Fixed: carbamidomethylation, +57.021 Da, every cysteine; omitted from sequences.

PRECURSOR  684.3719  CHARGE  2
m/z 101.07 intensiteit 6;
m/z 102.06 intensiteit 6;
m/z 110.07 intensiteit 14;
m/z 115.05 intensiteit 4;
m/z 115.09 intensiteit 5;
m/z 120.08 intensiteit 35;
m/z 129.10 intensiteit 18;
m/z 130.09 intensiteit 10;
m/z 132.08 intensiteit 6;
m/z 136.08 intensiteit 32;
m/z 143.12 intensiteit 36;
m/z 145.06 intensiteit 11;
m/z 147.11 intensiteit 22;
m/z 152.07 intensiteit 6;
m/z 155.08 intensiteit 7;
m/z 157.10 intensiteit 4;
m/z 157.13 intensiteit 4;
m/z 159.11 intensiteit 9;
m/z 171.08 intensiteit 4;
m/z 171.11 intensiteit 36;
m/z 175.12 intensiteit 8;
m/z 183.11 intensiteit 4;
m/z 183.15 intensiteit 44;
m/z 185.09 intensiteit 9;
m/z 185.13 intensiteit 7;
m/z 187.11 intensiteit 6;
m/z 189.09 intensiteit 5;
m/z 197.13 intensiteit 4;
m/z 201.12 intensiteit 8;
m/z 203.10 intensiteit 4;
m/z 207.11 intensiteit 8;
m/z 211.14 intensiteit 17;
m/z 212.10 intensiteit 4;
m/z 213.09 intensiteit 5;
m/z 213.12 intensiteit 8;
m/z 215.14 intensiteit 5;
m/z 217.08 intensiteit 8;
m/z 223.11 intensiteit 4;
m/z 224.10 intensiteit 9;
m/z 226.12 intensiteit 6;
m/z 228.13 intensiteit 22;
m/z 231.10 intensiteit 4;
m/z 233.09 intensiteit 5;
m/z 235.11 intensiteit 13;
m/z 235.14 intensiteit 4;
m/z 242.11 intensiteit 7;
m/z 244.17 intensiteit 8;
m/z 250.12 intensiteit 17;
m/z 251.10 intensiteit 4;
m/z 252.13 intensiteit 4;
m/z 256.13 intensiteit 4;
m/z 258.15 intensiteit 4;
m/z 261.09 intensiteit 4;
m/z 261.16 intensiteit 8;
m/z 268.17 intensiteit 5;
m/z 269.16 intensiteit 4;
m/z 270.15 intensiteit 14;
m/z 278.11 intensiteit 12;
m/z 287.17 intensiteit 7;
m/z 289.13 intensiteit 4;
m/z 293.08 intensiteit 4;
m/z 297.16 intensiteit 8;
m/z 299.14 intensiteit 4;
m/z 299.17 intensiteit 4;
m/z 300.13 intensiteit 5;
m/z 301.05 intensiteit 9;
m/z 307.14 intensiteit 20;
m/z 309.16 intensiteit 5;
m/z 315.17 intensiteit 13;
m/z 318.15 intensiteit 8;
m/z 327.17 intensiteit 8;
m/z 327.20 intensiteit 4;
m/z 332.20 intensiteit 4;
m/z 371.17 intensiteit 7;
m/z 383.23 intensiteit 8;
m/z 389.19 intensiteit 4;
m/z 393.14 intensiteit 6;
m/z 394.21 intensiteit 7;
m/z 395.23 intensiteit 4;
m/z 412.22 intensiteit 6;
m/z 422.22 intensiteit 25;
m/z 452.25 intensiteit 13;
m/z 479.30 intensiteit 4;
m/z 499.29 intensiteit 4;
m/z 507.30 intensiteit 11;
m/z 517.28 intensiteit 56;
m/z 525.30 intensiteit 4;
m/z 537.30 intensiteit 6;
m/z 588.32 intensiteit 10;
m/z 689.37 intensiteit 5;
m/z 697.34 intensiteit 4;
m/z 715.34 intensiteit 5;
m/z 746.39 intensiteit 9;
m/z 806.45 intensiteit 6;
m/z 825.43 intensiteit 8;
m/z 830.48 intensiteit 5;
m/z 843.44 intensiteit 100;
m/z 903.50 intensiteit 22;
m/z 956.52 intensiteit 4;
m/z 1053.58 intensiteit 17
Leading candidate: GLGSPIPGTAPLCK (0.99)
Mods: only the fixed ones; Error: +1.0 ppm; Matched intensity: 60%; Protein: Disease resistance R13L4/SHOC-2-like LRR domain-containing protein (CELE_F56A8.3, Q95ZS5); Organism: Caenorhabditis elegans; Neutral mass: 1366.729 Da; Stretches of unproven order: G1-L2, P11-L12
Fragment assignments:
- 843.44: y8
- 517.28: y4
- 183.15: internal PI-CO
- 143.12: a2
- 171.11: b2
- 422.22: y8^2
- 228.13: b3
- 147.11: y1
- 307.14: y2
- 129.10: y1-H2O
- 211.14: internal PI
- 1053.58: y10
- 270.15: internal TAP
- 315.17: b4
- 507.30: b6-H2O
- 145.06: internal GS
- 130.09: y1-NH3
- 588.32: y5
- 224.10: internal GSP-H2O
- 185.09: internal SP
- 746.39: y7
- 383.23: internal TAPL
- 297.16: b4-H2O
- 825.43: y8-H2O
- 327.17: internal PGTA
- 242.11: internal GSP
- 394.21: b5-H2O
- 371.17: internal PLC
- 287.17: a4
- 155.08: internal PG
- 412.22: b5
- 537.30: internal PIPGTA
- 689.37: y6
- 268.17: internal IPG
- 252.13: internal TAP-H2O
- 956.52: y9
- 157.10: internal SP-CO
- 256.13: internal PGT
- 258.15: internal LGS
- 395.23: internal SPIP
- 289.13: y2-H2O
- 525.30: b6

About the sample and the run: The study covers Caenorhabditis elegans and Homo sapiens. Enzyme used for proteolysis: trypsin. The spectra come from Q Exactive HF, and fragmentation was by HCD.